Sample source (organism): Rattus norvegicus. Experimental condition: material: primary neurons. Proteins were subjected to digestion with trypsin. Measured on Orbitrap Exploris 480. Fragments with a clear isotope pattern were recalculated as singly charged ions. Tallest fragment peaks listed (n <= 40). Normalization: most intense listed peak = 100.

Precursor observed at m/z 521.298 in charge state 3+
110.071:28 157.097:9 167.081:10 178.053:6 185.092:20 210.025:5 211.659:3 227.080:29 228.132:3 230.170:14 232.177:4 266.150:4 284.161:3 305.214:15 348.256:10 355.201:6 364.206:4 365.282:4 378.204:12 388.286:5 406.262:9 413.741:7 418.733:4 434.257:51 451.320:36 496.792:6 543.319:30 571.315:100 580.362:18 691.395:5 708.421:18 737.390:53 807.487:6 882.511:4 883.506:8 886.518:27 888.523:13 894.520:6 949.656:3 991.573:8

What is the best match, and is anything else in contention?
* [TMTpro]-EHPSVQEK[TMTpro]: 99%

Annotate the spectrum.
110.07  immonium H
157.10  internal PS-CO
167.08  internal PS-H2O
185.09  internal PS
228.13  internal VQ
266.15  internal PSV-H2O
284.16  internal PSV
305.21  cleaved tag
378.20  b4^2+
406.26  a1
418.73  b5-H2O^2+
434.26  b1
451.32  y1
543.32  a2
571.32  b2
580.36  y2
691.40  y3-NH3
708.42  y3
737.39  b4-H2O
807.49  y4
894.52  y5
991.57  y6